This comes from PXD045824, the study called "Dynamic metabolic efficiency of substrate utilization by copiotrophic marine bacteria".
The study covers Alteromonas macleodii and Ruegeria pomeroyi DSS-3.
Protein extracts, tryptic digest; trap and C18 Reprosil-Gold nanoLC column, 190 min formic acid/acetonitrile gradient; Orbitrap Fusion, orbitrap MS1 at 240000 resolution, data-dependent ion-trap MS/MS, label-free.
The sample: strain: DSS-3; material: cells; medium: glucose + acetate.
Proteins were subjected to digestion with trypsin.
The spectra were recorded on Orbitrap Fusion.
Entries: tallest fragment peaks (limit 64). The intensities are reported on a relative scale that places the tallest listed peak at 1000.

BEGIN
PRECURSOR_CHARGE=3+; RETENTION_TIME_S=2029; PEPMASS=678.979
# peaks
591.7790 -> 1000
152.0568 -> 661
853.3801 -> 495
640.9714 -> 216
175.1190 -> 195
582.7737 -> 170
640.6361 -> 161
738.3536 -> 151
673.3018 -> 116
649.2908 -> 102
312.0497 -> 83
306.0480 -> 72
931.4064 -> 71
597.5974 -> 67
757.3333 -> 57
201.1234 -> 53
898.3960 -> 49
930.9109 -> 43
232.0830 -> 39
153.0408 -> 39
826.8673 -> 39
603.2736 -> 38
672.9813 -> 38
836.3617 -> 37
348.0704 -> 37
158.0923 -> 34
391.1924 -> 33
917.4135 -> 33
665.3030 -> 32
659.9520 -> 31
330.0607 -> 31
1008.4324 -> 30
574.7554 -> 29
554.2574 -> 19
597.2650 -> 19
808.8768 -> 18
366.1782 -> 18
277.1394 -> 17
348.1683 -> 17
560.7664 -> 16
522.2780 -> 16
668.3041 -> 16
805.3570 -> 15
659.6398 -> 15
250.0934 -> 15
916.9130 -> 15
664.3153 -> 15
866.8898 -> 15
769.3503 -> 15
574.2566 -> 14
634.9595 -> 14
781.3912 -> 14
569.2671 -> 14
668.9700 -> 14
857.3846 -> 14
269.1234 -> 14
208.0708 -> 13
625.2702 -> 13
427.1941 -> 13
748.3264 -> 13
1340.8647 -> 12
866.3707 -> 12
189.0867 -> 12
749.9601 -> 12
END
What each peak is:
175.1190: y1
391.1924: y3
554.2574: y4
769.3503: y6
898.3960: y7
591.7790: y9²⁺
649.2908: y10²⁺
757.3333: y12²⁺
640.6361: y15³⁺
366.1782: b3
522.2780: b4
738.3536: b6
853.3801: b7
427.1941: b7²⁺
569.2671: b9²⁺
930.9109: b15²⁺
158.0923: y1-NH3
582.7737: y9-H2O²⁺
748.3264: y12-H2O²⁺
826.8673: y13-NH3²⁺
348.1683: b3-H2O
836.3617: b7-NH3
560.7664: b9-NH3²⁺
857.3846: b14-H2O²⁺
201.1234: a2
672.9813: parent-H2O³⁺
673.3018: parent-NH3³⁺
640.9714: y15³⁺+i
931.4064: b15²⁺+i
Ranked matches:
1. DLHRTDDQREQSYSER (very strong)
Modifications: none | Molecular formula: C81H127N29O33 | Calculated monoisotopic mass: 2033.9151 Da | Intensity explained: 68% | Bond coverage: 10 of 15 | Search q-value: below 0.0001 | Protein's organism: Ruegeria pomeroyi | Precursor neutral mass: 2033.915 Da | Residues whose order the peaks leave open: L2-H3, T5-D6, Q8-R9, Q11-S12, S14-E15